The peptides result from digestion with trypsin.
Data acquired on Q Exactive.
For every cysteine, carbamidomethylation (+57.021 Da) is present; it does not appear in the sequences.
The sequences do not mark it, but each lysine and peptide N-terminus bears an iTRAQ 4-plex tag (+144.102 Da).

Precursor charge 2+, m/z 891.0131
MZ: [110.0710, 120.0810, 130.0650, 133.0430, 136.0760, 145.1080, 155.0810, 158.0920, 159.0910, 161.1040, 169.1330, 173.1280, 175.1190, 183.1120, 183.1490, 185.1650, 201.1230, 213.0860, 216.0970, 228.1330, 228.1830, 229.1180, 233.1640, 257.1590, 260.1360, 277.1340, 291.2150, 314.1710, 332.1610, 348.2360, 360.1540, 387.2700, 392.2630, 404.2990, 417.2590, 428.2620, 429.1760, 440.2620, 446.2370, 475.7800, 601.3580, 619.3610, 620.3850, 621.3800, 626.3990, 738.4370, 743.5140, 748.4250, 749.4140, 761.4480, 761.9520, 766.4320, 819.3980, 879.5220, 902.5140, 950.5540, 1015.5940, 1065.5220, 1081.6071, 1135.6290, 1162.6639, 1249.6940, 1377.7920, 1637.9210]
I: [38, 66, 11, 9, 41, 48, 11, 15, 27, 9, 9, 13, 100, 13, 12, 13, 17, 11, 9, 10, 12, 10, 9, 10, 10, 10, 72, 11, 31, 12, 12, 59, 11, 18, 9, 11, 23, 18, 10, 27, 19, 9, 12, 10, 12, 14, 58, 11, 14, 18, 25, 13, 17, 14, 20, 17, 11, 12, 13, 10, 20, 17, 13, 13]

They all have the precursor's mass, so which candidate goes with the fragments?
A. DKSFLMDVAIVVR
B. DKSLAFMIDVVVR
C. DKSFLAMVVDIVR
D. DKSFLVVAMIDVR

Which one? C, DKSFLAMVVDIVR.

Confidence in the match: 0.99
Ions assigned: 120.0810 = Imm-F | 145.1080 = whole tag | 158.0920 = y1-NH3+ | 175.1190 = y1+ | 257.1590 = y2-NH3+ | 260.1360 = b1+ | 314.1710 = int. VVD | 387.2700 = y3+ | 475.7800 = b6++ | 619.3610 = b3+ | 620.3850 = int. KSFL | 738.4370 = a4+ | 748.4250 = b4-H2O+ | 761.4480 = y12++ | 761.9520 = y12++ isotope | 766.4320 = b4+ | 879.5220 = b5+ | 902.5140 = y8+ | 950.5540 = b6+ | 1015.5940 = y9+ | 1162.6639 = y10+ | 1249.6940 = y11+